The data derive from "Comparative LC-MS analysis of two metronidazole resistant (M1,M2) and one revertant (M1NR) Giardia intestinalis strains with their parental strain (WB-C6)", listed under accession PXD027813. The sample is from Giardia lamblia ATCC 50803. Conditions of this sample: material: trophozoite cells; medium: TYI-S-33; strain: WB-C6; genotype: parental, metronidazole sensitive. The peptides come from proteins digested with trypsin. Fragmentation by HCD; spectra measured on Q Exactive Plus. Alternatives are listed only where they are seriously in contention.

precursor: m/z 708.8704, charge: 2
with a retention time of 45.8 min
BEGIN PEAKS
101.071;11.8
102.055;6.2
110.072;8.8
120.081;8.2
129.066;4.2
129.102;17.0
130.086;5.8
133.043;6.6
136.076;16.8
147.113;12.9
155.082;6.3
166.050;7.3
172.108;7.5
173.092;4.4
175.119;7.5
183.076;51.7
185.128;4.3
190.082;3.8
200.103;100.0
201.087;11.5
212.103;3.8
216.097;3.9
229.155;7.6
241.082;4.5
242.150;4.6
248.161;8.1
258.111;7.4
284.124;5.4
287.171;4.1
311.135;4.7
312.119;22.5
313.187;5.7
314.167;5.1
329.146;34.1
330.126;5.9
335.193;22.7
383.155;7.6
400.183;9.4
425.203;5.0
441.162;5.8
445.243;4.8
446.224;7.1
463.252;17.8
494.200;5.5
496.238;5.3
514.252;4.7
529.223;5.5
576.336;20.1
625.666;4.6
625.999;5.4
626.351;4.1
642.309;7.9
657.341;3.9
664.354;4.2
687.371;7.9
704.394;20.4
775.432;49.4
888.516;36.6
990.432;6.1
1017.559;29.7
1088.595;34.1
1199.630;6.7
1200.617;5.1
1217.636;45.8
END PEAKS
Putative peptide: AQEAELAQLQSTK
Reliability: confident
Modifications: none | Elemental formula: C59H101N17O23 | Calculated monoisotopic mass: 1415.7256 Da | Mass error: +0.4 ppm | Neutral mass: 1415.726 Da
Assigned peaks: {"147.11": "y1", "248.16": "y2", "335.19": "y3", "463.25": "y4", "576.34": "y5", "704.39": "y6", "775.43": "y7", "888.52": "y8", "1017.56": "y9", "1088.60": "y10", "1217.64": "y11", "200.10": "b2", "329.15": "b3", "400.18": "b4", "529.22": "b5", "642.31": "b6", "129.10": "y1-H2O", "130.09": "y1-NH3", "445.24": "y4-H2O", "446.22": "y4-NH3", "687.37": "y6-NH3", "1199.63": "y11-H2O", "1200.62": "y11-NH3", "183.08": "b2-NH3", "311.14": "b3-H2O", "312.12": "b3-NH3", "383.16": "b4-NH3", "172.11": "a2", "173.09": "int EA-CO", "185.13": "int LA", "201.09": "int EA", "216.10": "int QS", "242.15": "int QL", "313.19": "int LAQ", "101.07": "Q immonium", "102.06": "E immonium"}